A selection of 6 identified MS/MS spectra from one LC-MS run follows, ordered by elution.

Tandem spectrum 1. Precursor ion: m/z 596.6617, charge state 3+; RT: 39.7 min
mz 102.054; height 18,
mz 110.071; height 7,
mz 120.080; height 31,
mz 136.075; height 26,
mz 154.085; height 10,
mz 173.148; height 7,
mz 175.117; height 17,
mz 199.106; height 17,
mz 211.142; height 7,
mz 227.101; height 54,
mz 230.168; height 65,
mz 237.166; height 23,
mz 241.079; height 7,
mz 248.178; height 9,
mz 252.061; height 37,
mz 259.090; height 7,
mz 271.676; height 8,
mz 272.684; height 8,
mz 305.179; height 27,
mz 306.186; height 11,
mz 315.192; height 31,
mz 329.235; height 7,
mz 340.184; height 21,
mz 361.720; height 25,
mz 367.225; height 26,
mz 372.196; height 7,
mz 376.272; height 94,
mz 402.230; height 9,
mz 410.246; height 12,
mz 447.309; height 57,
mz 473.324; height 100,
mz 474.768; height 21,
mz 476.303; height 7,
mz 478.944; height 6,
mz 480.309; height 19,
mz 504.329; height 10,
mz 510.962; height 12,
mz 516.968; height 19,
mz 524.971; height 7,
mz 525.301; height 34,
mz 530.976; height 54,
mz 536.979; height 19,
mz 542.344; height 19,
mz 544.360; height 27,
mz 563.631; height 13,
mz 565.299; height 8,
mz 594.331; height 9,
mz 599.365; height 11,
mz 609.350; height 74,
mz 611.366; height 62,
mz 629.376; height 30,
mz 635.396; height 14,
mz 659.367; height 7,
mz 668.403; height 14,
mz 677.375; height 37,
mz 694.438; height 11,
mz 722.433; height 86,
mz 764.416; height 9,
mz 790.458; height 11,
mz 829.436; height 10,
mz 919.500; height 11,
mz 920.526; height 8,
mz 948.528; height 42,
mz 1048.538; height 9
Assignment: (+229.16)-HLELPEISS(+79.97)PK(+229.16) (0.98)
Elemental formula: C72[13C]8H133N16[15N]2O25P | Mass error: -0.2 ppm | Order taken from the database: I7-S9
Annotation:
mz 102.054; height 18; ion imm(E),
mz 110.071; height 7; ion imm(H),
mz 120.080; height 31; ion ?,
mz 136.075; height 26; ion ?,
mz 154.085; height 10; ion ?,
mz 173.148; height 7; ion ?,
mz 175.117; height 17; ion ?,
mz 199.106; height 17; ion internal-PE-CO,
mz 211.142; height 7; ion internal-LP,
mz 227.101; height 54; ion internal-PE,
mz 230.168; height 65; ion intact tag,
mz 237.166; height 23; ion y2++,
mz 241.079; height 7; ion ?,
mz 248.178; height 9; ion ?,
mz 252.061; height 37; ion ?,
mz 259.090; height 7; ion ?,
mz 271.676; height 8; ion y3-H3PO4++,
mz 272.684; height 8; ion ?,
mz 305.179; height 27; ion b3++,
mz 306.186; height 11; ion ?,
mz 315.192; height 31; ion y4-H3PO4++,
mz 329.235; height 7; ion ?,
mz 340.184; height 21; ion internal-ELP,
mz 361.720; height 25; ion b4++,
mz 367.225; height 26; ion b1,
mz 372.196; height 7; ion ?,
mz 376.272; height 94; ion y1,
mz 402.230; height 9; ion ?,
mz 410.246; height 12; ion b5++,
mz 447.309; height 57; ion ?,
mz 473.324; height 100; ion y2,
mz 474.768; height 21; ion b6++,
mz 476.303; height 7; ion ?,
mz 478.944; height 6; ion ?,
mz 480.309; height 19; ion b2,
mz 504.329; height 10; ion ?,
mz 510.962; height 12; ion ?,
mz 516.968; height 19; ion ?,
mz 524.971; height 7; ion ?,
mz 525.301; height 34; ion ?,
mz 530.976; height 54; ion ?,
mz 536.979; height 19; ion ?,
mz 542.344; height 19; ion y3-H3PO4,
mz 544.360; height 27; ion ?,
mz 563.631; height 13; ion ?,
mz 565.299; height 8; ion ?,
mz 594.331; height 9; ion ?,
mz 599.365; height 11; ion ?,
mz 609.350; height 74; ion b3,
mz 611.366; height 62; ion ?,
mz 629.376; height 30; ion y4-H3PO4,
mz 635.396; height 14; ion ?,
mz 659.367; height 7; ion ?,
mz 668.403; height 14; ion ?,
mz 677.375; height 37; ion ?,
mz 694.438; height 11; ion a4,
mz 722.433; height 86; ion b4,
mz 764.416; height 9; ion ?,
mz 790.458; height 11; ion ?,
mz 829.436; height 10; ion ?,
mz 919.500; height 11; ion ?,
mz 920.526; height 8; ion a6,
mz 948.528; height 42; ion b6,
mz 1048.538; height 9; ion ?

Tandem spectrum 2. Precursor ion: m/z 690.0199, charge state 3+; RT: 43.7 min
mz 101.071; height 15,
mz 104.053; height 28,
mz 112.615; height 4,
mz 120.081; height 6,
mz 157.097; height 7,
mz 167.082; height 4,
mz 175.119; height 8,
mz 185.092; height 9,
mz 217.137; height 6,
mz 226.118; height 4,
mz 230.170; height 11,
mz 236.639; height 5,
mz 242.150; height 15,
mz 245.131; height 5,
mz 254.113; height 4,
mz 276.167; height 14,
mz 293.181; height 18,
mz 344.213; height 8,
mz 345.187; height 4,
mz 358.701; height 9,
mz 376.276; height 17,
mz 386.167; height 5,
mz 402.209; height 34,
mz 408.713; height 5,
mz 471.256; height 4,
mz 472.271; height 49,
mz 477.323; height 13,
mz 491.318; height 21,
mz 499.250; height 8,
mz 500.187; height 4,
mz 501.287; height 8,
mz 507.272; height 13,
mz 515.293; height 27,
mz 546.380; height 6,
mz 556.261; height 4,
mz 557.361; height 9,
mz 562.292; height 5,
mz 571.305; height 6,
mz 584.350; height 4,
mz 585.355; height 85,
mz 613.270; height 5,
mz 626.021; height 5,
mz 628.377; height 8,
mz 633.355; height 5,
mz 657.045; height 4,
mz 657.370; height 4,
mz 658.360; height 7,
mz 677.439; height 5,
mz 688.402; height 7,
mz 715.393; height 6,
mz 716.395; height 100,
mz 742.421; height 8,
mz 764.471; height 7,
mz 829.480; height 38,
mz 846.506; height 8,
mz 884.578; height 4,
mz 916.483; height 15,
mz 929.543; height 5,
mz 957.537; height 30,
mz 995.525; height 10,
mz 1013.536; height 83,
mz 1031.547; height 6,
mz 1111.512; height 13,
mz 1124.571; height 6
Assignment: (+229.16)-NQLMLQPSSNLLGS(+79.97)TR (0.95)
Elemental formula: C81[13C]4H148N24[15N]O30PS | Mass error: -0.4 ppm | Order taken from the database: P7-L11, G13-S14
Annotation:
mz 101.071; height 15; ion imm(Q),
mz 104.053; height 28; ion imm(M),
mz 112.615; height 4; ion ?,
mz 120.081; height 6; ion ?,
mz 157.097; height 7; ion internal-PS-CO,
mz 167.082; height 4; ion internal-PS-H2O,
mz 175.119; height 8; ion y1,
mz 185.092; height 9; ion internal-PS,
mz 217.137; height 6; ion internal-LM-CO,
mz 226.118; height 4; ion internal-QP,
mz 230.170; height 11; ion intact tag,
mz 236.639; height 5; ion ?,
mz 242.150; height 15; ion internal-QL,
mz 245.131; height 5; ion internal-LM,
mz 254.113; height 4; ion ?,
mz 276.167; height 14; ion y2,
mz 293.181; height 18; ion ?,
mz 344.213; height 8; ion b1,
mz 345.187; height 4; ion y3-H3PO4,
mz 358.701; height 9; ion ?,
mz 376.276; height 17; ion ?,
mz 386.167; height 5; ion internal-PSSN,
mz 402.209; height 34; ion y4-H3PO4,
mz 408.713; height 5; ion ?,
mz 471.256; height 4; ion ?,
mz 472.271; height 49; ion b2,
mz 477.323; height 13; ion ?,
mz 491.318; height 21; ion ?,
mz 499.250; height 8; ion internal-PSSNL,
mz 500.187; height 4; ion y4,
mz 501.287; height 8; ion ?,
mz 507.272; height 13; ion y10-H3PO4++,
mz 515.293; height 27; ion y5-H3PO4,
mz 546.380; height 6; ion ?,
mz 556.261; height 4; ion y10++,
mz 557.361; height 9; ion a3,
mz 562.292; height 5; ion ?,
mz 571.305; height 6; ion y11-H3PO4++,
mz 584.350; height 4; ion ?,
mz 585.355; height 85; ion b3,
mz 613.270; height 5; ion y5,
mz 626.021; height 5; ion ?,
mz 628.377; height 8; ion y6-H3PO4,
mz 633.355; height 5; ion ?,
mz 657.045; height 4; ion ?,
mz 657.370; height 4; ion ?,
mz 658.360; height 7; ion ?,
mz 677.439; height 5; ion ?,
mz 688.402; height 7; ion a4,
mz 715.393; height 6; ion ?,
mz 716.395; height 100; ion b4,
mz 742.421; height 8; ion y7-H3PO4,
mz 764.471; height 7; ion ?,
mz 829.480; height 38; ion b5,
mz 846.506; height 8; ion ?,
mz 884.578; height 4; ion ?,
mz 916.483; height 15; ion y9-H3PO4,
mz 929.543; height 5; ion a6,
mz 957.537; height 30; ion b6,
mz 995.525; height 10; ion ?,
mz 1013.536; height 83; ion y10-H3PO4,
mz 1031.547; height 6; ion ?,
mz 1111.512; height 13; ion y10,
mz 1124.571; height 6; ion ?

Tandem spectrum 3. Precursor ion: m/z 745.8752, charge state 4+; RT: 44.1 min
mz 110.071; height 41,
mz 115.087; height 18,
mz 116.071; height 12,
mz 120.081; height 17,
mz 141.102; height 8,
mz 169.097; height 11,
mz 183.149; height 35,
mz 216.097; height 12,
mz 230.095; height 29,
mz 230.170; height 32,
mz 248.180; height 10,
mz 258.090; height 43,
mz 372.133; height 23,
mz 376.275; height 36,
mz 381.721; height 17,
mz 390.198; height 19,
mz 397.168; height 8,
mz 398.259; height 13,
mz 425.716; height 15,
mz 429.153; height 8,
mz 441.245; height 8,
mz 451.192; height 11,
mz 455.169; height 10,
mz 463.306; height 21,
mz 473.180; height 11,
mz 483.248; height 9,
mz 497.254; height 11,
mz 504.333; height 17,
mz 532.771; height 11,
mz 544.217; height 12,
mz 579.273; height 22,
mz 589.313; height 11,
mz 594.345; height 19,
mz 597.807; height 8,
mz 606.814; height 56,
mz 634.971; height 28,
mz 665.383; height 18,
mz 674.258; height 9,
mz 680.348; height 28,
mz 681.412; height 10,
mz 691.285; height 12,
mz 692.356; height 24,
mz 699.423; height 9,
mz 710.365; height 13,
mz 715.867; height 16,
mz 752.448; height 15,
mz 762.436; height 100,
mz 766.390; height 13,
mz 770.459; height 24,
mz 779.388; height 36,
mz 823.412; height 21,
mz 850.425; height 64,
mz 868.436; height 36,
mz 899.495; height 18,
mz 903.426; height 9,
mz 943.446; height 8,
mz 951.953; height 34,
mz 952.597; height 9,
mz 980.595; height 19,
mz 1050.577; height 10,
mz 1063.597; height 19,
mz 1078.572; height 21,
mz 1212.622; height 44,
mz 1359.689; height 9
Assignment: (+229.16)-S(+79.97)VTISAPIPC(+57.02)NTAFPTDHPAMSK(+229.16) (0.99)
Elemental formula: C122[13C]8H209N30[15N]2O41PS2 | Mass error: +2.5 ppm | Order taken from the database: V2-I4, S5-A6, P7-I8, P15-D17
Annotation:
mz 110.071; height 41; ion imm(H),
mz 115.087; height 18; ion ?,
mz 116.071; height 12; ion ?,
mz 120.081; height 17; ion imm(F),
mz 141.102; height 8; ion internal-AP-CO,
mz 169.097; height 11; ion internal-AP,
mz 183.149; height 35; ion ?,
mz 216.097; height 12; ion internal-NT,
mz 230.095; height 29; ion internal-PC(+57.02)-CO,
mz 230.170; height 32; ion intact tag,
mz 248.180; height 10; ion ?,
mz 258.090; height 43; ion internal-PC(+57.02),
mz 372.133; height 23; ion internal-PC(+57.02)N,
mz 376.275; height 36; ion y1,
mz 381.721; height 17; ion y5++,
mz 390.198; height 19; ion ?,
mz 397.168; height 8; ion b1,
mz 398.259; height 13; ion b2-H3PO4,
mz 425.716; height 15; ion ?,
mz 429.153; height 8; ion ?,
mz 441.245; height 8; ion y6-H2O++,
mz 451.192; height 11; ion internal-PTDH,
mz 455.169; height 10; ion ?,
mz 463.306; height 21; ion y2,
mz 473.180; height 11; ion internal-PC(+57.02)NT,
mz 483.248; height 9; ion ?,
mz 497.254; height 11; ion ?,
mz 504.333; height 17; ion ?,
mz 532.771; height 11; ion ?,
mz 544.217; height 12; ion internal-PC(+57.02)NTA,
mz 579.273; height 22; ion b3-H2O,
mz 589.313; height 11; ion ?,
mz 594.345; height 19; ion y3,
mz 597.807; height 8; ion y9-H2O++,
mz 606.814; height 56; ion y9++,
mz 634.971; height 28; ion y15+++,
mz 665.383; height 18; ion y4,
mz 674.258; height 9; ion ?,
mz 680.348; height 28; ion y10++,
mz 681.412; height 10; ion ?,
mz 691.285; height 12; ion internal-PC(+57.02)NTAF,
mz 692.356; height 24; ion b4-H2O,
mz 699.423; height 9; ion b5-H3PO4,
mz 710.365; height 13; ion b4,
mz 715.867; height 16; ion y11++,
mz 752.448; height 15; ion ?,
mz 762.436; height 100; ion y5,
mz 766.390; height 13; ion y12++,
mz 770.459; height 24; ion b6-H3PO4,
mz 779.388; height 36; ion b5-H2O,
mz 823.412; height 21; ion y13++,
mz 850.425; height 64; ion b6-H2O,
mz 868.436; height 36; ion b6,
mz 899.495; height 18; ion y6,
mz 903.426; height 9; ion y14++,
mz 943.446; height 8; ion y15-NH3++,
mz 951.953; height 34; ion y15++,
mz 952.597; height 9; ion ?,
mz 980.595; height 19; ion b8-H3PO4,
mz 1050.577; height 10; ion a8,
mz 1063.597; height 19; ion ?,
mz 1078.572; height 21; ion b8,
mz 1212.622; height 44; ion y9,
mz 1359.689; height 9; ion y10

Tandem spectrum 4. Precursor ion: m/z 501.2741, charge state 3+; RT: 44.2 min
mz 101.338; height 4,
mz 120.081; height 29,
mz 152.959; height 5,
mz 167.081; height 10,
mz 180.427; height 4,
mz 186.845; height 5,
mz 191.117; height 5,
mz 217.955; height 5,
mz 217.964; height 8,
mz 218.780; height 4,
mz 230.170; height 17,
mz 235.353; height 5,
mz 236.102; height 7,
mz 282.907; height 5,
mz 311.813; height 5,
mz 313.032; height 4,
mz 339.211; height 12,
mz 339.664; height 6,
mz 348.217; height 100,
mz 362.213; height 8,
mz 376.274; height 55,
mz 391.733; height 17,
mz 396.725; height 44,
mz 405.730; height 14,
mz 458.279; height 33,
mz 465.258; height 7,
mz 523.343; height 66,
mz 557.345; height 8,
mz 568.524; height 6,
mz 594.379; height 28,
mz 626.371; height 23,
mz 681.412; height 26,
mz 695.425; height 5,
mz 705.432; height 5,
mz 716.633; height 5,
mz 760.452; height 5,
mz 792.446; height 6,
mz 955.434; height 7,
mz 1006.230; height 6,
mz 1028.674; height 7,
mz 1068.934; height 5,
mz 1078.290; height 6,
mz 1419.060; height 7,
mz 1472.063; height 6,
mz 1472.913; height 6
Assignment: (+229.16)-IDVS(+79.97)PSAFK(+229.16) (0.99)
Elemental formula: C60[13C]8H111N12[15N]2O21P | Mass error: +0.7 ppm | Order taken from the database: I1-D2, S4-P5
Annotation:
mz 101.338; height 4; ion ?,
mz 120.081; height 29; ion imm(F),
mz 152.959; height 5; ion ?,
mz 167.081; height 10; ion ?,
mz 180.427; height 4; ion ?,
mz 186.845; height 5; ion ?,
mz 191.117; height 5; ion ?,
mz 217.955; height 5; ion ?,
mz 217.964; height 8; ion ?,
mz 218.780; height 4; ion ?,
mz 230.170; height 17; ion intact tag,
mz 235.353; height 5; ion ?,
mz 236.102; height 7; ion ?,
mz 282.907; height 5; ion ?,
mz 311.813; height 5; ion ?,
mz 313.032; height 4; ion ?,
mz 339.211; height 12; ion ?,
mz 339.664; height 6; ion ?,
mz 348.217; height 100; ion ?,
mz 362.213; height 8; ion ?,
mz 376.274; height 55; ion y1,
mz 391.733; height 17; ion ?,
mz 396.725; height 44; ion ?,
mz 405.730; height 14; ion ?,
mz 458.279; height 33; ion b2,
mz 465.258; height 7; ion ?,
mz 523.343; height 66; ion y2,
mz 557.345; height 8; ion b3,
mz 568.524; height 6; ion ?,
mz 594.379; height 28; ion y3,
mz 626.371; height 23; ion b4-H3PO4,
mz 681.412; height 26; ion y4,
mz 695.425; height 5; ion ?,
mz 705.432; height 5; ion ?,
mz 716.633; height 5; ion ?,
mz 760.452; height 5; ion y5-H2O,
mz 792.446; height 6; ion ?,
mz 955.434; height 7; ion ?,
mz 1006.230; height 6; ion ?,
mz 1028.674; height 7; ion ?,
mz 1068.934; height 5; ion ?,
mz 1078.290; height 6; ion ?,
mz 1419.060; height 7; ion ?,
mz 1472.063; height 6; ion ?,
mz 1472.913; height 6; ion ?

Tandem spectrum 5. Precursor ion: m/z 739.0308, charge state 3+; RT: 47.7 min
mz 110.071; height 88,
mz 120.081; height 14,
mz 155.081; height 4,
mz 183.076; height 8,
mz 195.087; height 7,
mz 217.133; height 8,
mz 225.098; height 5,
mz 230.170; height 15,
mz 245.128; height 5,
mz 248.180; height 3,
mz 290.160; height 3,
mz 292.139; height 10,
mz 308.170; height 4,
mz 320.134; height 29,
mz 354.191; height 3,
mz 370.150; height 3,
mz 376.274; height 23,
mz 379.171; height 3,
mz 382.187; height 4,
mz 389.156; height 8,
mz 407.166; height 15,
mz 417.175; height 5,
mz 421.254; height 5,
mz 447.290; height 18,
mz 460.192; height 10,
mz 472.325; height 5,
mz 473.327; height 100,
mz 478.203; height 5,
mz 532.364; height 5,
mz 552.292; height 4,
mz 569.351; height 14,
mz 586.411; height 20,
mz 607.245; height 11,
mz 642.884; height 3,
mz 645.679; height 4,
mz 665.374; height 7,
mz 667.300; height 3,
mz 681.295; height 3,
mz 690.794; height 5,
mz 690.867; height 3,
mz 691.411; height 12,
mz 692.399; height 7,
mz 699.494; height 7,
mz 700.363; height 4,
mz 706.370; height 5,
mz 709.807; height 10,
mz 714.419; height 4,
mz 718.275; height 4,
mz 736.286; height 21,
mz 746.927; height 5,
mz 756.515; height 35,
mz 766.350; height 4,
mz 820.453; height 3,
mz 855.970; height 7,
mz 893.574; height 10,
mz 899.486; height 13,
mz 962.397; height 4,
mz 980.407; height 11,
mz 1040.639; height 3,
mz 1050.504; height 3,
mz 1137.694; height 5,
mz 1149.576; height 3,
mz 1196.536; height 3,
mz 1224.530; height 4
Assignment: (+42.01)-S(+79.97)AHSAEEPFPFHGLLPK(+229.16) (0.98)
Elemental formula: C97[13C]4H149N23[15N]O30P | Mass error: -0.4 ppm | Order taken from the database: S1-A2
Annotation:
mz 110.071; height 88; ion imm(H),
mz 120.081; height 14; ion imm(F),
mz 155.081; height 4; ion ?,
mz 183.076; height 8; ion b2-H3PO4,
mz 195.087; height 7; ion internal-HG,
mz 217.133; height 8; ion internal-PF-CO,
mz 225.098; height 5; ion internal-HS,
mz 230.170; height 15; ion intact tag,
mz 245.128; height 5; ion internal-PF,
mz 248.180; height 3; ion ?,
mz 290.160; height 3; ion ?,
mz 292.139; height 10; ion ?,
mz 308.170; height 4; ion internal-HGL,
mz 320.134; height 29; ion b3-H3PO4,
mz 354.191; height 3; ion ?,
mz 370.150; height 3; ion ?,
mz 376.274; height 23; ion y1,
mz 379.171; height 3; ion ?,
mz 382.187; height 4; ion internal-PFH,
mz 389.156; height 8; ion ?,
mz 407.166; height 15; ion b4-H3PO4,
mz 417.175; height 5; ion b8-H3PO4++,
mz 421.254; height 5; ion internal-HGLL,
mz 447.290; height 18; ion y6++,
mz 460.192; height 10; ion ?,
mz 472.325; height 5; ion ?,
mz 473.327; height 100; ion y2,
mz 478.203; height 5; ion b5-H3PO4,
mz 532.364; height 5; ion ?,
mz 552.292; height 4; ion internal-PFHGL,
mz 569.351; height 14; ion y8++,
mz 586.411; height 20; ion y3,
mz 607.245; height 11; ion b6-H3PO4,
mz 642.884; height 3; ion y9++,
mz 645.679; height 4; ion y15+++,
mz 665.374; height 7; ion internal-PFHGLL,
mz 667.300; height 3; ion ?,
mz 681.295; height 3; ion b12-H3PO4++,
mz 690.794; height 5; ion ?,
mz 690.867; height 3; ion ?,
mz 691.411; height 12; ion y10++,
mz 692.399; height 7; ion ?,
mz 699.494; height 7; ion y4,
mz 700.363; height 4; ion ?,
mz 706.370; height 5; ion precursor-H3PO4+++,
mz 709.807; height 10; ion b13-H3PO4++,
mz 714.419; height 4; ion ?,
mz 718.275; height 4; ion ?,
mz 736.286; height 21; ion b7-H3PO4,
mz 746.927; height 5; ion y11-H2O++,
mz 756.515; height 35; ion y5,
mz 766.350; height 4; ion b14-H3PO4++,
mz 820.453; height 3; ion y12++,
mz 855.970; height 7; ion y13++,
mz 893.574; height 10; ion y6,
mz 899.486; height 13; ion y14++,
mz 962.397; height 4; ion ?,
mz 980.407; height 11; ion b9-H3PO4,
mz 1040.639; height 3; ion y7,
mz 1050.504; height 3; ion ?,
mz 1137.694; height 5; ion y8,
mz 1149.576; height 3; ion ?,
mz 1196.536; height 3; ion ?,
mz 1224.530; height 4; ion b11-H3PO4

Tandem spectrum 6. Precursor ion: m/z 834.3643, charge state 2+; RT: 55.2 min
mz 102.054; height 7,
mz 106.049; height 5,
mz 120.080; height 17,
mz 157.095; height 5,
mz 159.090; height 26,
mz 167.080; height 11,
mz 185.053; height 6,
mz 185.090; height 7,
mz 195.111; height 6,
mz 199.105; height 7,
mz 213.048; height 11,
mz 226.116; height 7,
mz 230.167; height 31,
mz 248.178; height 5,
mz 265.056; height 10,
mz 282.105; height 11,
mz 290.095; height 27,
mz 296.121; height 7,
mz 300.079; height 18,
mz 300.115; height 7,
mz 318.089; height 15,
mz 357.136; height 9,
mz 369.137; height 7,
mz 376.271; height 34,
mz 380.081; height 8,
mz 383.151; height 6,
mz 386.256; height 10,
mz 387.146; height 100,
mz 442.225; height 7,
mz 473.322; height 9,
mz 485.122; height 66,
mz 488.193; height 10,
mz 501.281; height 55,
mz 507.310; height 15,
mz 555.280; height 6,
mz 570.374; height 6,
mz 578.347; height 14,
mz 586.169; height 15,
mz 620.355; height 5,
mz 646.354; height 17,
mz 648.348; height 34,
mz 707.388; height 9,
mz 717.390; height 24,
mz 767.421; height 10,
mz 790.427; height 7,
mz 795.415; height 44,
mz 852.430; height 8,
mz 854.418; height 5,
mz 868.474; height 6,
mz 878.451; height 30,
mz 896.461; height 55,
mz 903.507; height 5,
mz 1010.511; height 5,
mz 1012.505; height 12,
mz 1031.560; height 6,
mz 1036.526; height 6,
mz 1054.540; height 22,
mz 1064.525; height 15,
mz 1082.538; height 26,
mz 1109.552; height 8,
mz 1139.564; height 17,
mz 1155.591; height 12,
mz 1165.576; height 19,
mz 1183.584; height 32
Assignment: (+229.16)-GVDFFTWTPS(+79.97)DS (0.85); or (+229.16)-GVDFFTWTPSDS(+79.97) (0.10)
Elemental formula: C71[13C]4H104N14[15N]O26P | Mass error: +1.3 ppm | Order taken from the database: G1-V2, P9-D11
Annotation (best match):
mz 102.054; height 7; ion ?,
mz 106.049; height 5; ion y1,
mz 120.080; height 17; ion imm(F),
mz 157.095; height 5; ion ?,
mz 159.090; height 26; ion imm(W),
mz 167.080; height 11; ion ?,
mz 185.053; height 6; ion ?,
mz 185.090; height 7; ion ?,
mz 195.111; height 6; ion ?,
mz 199.105; height 7; ion internal-TP,
mz 213.048; height 11; ion ?,
mz 226.116; height 7; ion ?,
mz 230.167; height 31; ion intact tag,
mz 248.178; height 5; ion ?,
mz 265.056; height 10; ion internal-PS(+79.97),
mz 282.105; height 11; ion ?,
mz 290.095; height 27; ion y3-H3PO4,
mz 296.121; height 7; ion ?,
mz 300.079; height 18; ion ?,
mz 300.115; height 7; ion ?,
mz 318.089; height 15; ion ?,
mz 357.136; height 9; ion ?,
mz 369.137; height 7; ion ?,
mz 376.271; height 34; ion ?,
mz 380.081; height 8; ion internal-PS(+79.97)D,
mz 383.151; height 6; ion ?,
mz 386.256; height 10; ion b2,
mz 387.146; height 100; ion y4-H3PO4,
mz 442.225; height 7; ion ?,
mz 473.322; height 9; ion ?,
mz 485.122; height 66; ion y4,
mz 488.193; height 10; ion y5-H3PO4,
mz 501.281; height 55; ion b3,
mz 507.310; height 15; ion ?,
mz 555.280; height 6; ion ?,
mz 570.374; height 6; ion ?,
mz 578.347; height 14; ion ?,
mz 586.169; height 15; ion y5,
mz 620.355; height 5; ion a4,
mz 646.354; height 17; ion ?,
mz 648.348; height 34; ion b4,
mz 707.388; height 9; ion ?,
mz 717.390; height 24; ion ?,
mz 767.421; height 10; ion a5,
mz 790.427; height 7; ion ?,
mz 795.415; height 44; ion b5,
mz 852.430; height 8; ion ?,
mz 854.418; height 5; ion ?,
mz 868.474; height 6; ion ?,
mz 878.451; height 30; ion b6-H2O,
mz 896.461; height 55; ion b6,
mz 903.507; height 5; ion ?,
mz 1010.511; height 5; ion ?,
mz 1012.505; height 12; ion ?,
mz 1031.560; height 6; ion ?,
mz 1036.526; height 6; ion ?,
mz 1054.540; height 22; ion a7,
mz 1064.525; height 15; ion b7-H2O,
mz 1082.538; height 26; ion b7,
mz 1109.552; height 8; ion ?,
mz 1139.564; height 17; ion ?,
mz 1155.591; height 12; ion a8,
mz 1165.576; height 19; ion b8-H2O,
mz 1183.584; height 32; ion b8

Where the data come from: The sample was obtained from Danio rerio. For digestion, trypsin was used. Instrument = Q Exactive Plus; fragmentation = HCD.